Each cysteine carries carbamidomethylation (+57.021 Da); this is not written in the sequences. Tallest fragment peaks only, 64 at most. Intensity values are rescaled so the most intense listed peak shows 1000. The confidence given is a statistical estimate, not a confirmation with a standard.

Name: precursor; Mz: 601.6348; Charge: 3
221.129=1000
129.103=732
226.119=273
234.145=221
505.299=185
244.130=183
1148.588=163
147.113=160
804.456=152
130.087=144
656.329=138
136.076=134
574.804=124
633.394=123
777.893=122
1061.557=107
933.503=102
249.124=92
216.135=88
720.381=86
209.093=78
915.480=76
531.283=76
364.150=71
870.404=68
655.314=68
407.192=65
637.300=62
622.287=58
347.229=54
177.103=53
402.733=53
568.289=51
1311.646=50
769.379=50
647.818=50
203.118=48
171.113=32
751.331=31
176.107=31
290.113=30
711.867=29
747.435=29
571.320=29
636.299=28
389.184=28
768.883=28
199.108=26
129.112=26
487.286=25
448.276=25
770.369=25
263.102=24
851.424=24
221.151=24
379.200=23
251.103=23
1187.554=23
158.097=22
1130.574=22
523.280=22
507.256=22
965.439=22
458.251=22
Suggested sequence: TFDKYSGAEGNKGTLSK
Certainty: secure, 99%
Runners-up: none close
Modified residues: none
Calculated monoisotopic mass: 1801.8846 Da
Error: -1.1 ppm
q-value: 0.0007
Source protein: Protein S100-P (LOC106608552, A0A1S3SCC1)
Residues: 14-30
Organism: Salmo salar
Labelled peaks:
y1-H2O	129.103
y1-NH3	130.087
imm(Y)	136.076
y1	147.113
y2-H2O	216.135
a2	221.129
y2	234.145
DK internal	244.130
b2	249.124
YS internal	251.103
FD internal	263.102
y3	347.229
b3	364.150
KYS internal	379.200
y8^2+	402.733
DKY internal	407.192
y4	448.276
y9-H2O^2+	458.251
y5-H2O	487.286
y5	505.299
y11^2+	531.283
y12^2+	574.804
y6	633.394
b5-H2O	637.300
y13-NH3^2+	647.818
b5	655.314
y13^2+	656.329
y14-NH3^2+	711.867
y14^2+	720.381
y7	747.435
y15-H2O^2+	768.883
y15-NH3^2+	769.379
y15^2+	777.893
y8	804.456
y16^2+	851.424
b8	870.404
y9-H2O	915.480
y9	933.503
y11	1061.557
y12-H2O	1130.574
y12	1148.588
y13	1311.646

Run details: Material from Salmo salar was analysed. Sample details: material: skin mucus; time: 7 weeks of feeding. Protein digestion was performed with trypsin. These are HCD spectra acquired on Q Exactive.